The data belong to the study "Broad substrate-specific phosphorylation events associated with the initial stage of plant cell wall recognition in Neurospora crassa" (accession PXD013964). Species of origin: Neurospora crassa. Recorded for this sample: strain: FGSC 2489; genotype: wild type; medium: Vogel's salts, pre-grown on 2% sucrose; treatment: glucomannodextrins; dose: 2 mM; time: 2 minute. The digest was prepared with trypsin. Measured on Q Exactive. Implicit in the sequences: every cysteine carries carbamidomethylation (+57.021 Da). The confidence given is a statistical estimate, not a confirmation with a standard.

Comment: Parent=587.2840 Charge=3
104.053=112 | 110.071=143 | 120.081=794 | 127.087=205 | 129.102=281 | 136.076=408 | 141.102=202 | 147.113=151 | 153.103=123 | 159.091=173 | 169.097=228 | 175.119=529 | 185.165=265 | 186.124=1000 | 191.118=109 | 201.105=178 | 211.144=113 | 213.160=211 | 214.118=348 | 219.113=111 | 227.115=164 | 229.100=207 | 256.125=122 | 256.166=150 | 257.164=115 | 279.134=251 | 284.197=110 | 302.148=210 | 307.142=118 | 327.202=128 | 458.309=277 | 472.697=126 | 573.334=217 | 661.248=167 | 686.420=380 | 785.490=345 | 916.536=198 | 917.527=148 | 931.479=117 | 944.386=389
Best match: NVLVAFTAPWCGHCK (prob. 0.90)
Calculated monoisotopic mass: 1758.8334 Da | Mass error: -1.8 ppm | Explained intensity: 41% | Protein: Protein disulfide-isomerase erp38 (erp38, Q92249) | Organism: Neurospora crassa | Measured neutral mass: 1758.830 Da | Residues the ladder does not order: N1-V2, V4-A8, P9-W10, C11-H13
Assignments:
immonium H	110.071
immonium F	120.081
y1-H2O	129.102
y1	147.113
immonium W	159.091
a2	186.124
b2	214.118
internal LVA	284.197
y2	307.142
b3	327.202
y7^2	472.697
y5	661.248
y7	944.386